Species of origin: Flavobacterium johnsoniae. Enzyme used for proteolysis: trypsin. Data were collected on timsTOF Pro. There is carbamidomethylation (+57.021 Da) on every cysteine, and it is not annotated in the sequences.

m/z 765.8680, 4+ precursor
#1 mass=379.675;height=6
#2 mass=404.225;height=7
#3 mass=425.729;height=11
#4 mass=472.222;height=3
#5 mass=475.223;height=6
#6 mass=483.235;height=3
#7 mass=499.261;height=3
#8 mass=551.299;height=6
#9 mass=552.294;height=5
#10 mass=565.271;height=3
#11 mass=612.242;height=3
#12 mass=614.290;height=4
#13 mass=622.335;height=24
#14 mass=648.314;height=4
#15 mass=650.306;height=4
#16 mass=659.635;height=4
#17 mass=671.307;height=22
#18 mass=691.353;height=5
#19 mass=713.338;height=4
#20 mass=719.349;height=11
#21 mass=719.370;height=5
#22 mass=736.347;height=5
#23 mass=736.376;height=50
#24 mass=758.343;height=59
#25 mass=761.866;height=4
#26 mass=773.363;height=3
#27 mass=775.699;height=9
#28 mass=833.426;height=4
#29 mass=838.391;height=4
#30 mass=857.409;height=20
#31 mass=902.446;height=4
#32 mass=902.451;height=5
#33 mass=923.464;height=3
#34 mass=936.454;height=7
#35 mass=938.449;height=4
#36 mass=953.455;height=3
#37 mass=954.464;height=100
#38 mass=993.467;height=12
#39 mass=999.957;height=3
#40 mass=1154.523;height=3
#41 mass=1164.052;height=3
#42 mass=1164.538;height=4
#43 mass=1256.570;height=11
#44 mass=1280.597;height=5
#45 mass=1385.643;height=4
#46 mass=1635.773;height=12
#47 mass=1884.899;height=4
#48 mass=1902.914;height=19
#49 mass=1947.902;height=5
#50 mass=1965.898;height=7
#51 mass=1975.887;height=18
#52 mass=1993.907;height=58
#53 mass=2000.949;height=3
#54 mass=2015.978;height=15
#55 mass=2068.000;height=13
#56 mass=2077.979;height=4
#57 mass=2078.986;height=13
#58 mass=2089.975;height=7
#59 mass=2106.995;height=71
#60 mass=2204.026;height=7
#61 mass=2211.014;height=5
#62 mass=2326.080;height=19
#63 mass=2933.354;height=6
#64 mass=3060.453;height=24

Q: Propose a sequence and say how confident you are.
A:
#1 KGAFFANPCYTQIHPTCIPVSGDHQSK - 0.99

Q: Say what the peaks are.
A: 499.261 [y4]; 614.290 [y5]; 671.307 [y6]; 758.343 [y7]; 379.675 [y7^2+]; 857.409 [y8]; 954.464 [y9]; 713.338 [y13^2+]; 902.446 [y16^2+]; 2068.000 [y18]; 775.699 [y20^3+]; 404.225 [b4]; 551.299 [b5]; 622.335 [b6]; 736.376 [b7]; 833.426 [b8]; 993.467 [b9]; 1385.643 [b12]; 1635.773 [b14]; 1993.907 [b17]; 2106.995 [b18]; 2204.026 [b19]; 936.454 [y9-H2O]; 773.363 [y14-NH3^2+]; 2211.014 [y19-NH3]; 1154.523 [y20-NH3^2+]; 719.349 [b7-NH3]; 1975.887 [b17-H2O]; 2089.975 [b18-NH3]; 1965.898 [a17]; 2078.986 [a18]; 3060.453 [precursor]; 472.222 [internal PTCI]

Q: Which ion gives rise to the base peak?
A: Ion y9 is the peak at m/z 954.464: the last 9 residues (PVSGDHQSK), charge 1+.

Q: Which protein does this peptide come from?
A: succinate dehydrogenase (sdhA, A0A1J7BXZ7), residues 253 to 279; the same sequence is also encoded elsewhere (other genes: 1).

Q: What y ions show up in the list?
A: y4, y5, y6, y7, y8, y9, y13, y16, y18 and y20.